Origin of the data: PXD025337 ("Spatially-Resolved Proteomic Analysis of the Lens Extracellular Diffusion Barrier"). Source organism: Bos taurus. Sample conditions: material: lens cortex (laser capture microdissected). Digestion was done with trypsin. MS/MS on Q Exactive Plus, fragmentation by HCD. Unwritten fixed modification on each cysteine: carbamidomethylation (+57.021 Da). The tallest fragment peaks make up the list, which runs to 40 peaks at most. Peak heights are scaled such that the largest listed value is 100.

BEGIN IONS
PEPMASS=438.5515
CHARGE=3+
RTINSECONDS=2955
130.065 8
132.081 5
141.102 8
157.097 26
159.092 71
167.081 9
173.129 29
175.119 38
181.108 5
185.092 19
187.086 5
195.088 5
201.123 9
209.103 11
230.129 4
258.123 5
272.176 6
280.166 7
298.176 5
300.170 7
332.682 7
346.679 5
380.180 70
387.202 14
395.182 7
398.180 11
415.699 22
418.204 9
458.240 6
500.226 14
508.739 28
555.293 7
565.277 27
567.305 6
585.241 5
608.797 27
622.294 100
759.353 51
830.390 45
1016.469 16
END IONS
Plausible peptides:
#1 PSLWAHGFQDR, confident, 99%
Intensity explained: 93%
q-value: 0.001
Source protein: Beta-crystallin B3 (CRYBB3, P19141)
Observed mass: 1312.633 Da
Termini: one end was not made by the enzyme
Marked peaks: 157.097 a2, 159.092 imm W, 167.081 b2-18, 173.129 int(SL-28), 175.119 y1, 181.108 int(AH-28), 185.092 b2, 195.088 int(HG), 201.123 int(SL), 209.103 int(AH), 230.129 int(WA-28), 258.123 int(WA), 272.176 int(LW-28), 280.166 b3-18, 298.176 b3, 300.170 int(LW), 346.679 b6^2, 380.180 y6^2, 387.202 int(SLW), 395.182 int(WAH), 415.699 y7^2, 418.204 y3, 458.240 int(SLWA), 500.226 y8-17^2, 508.739 y8^2, 555.293 b5, 565.277 y4, 608.797 y10^2, 622.294 y5, 759.353 y6, 830.390 y7, 1016.469 y8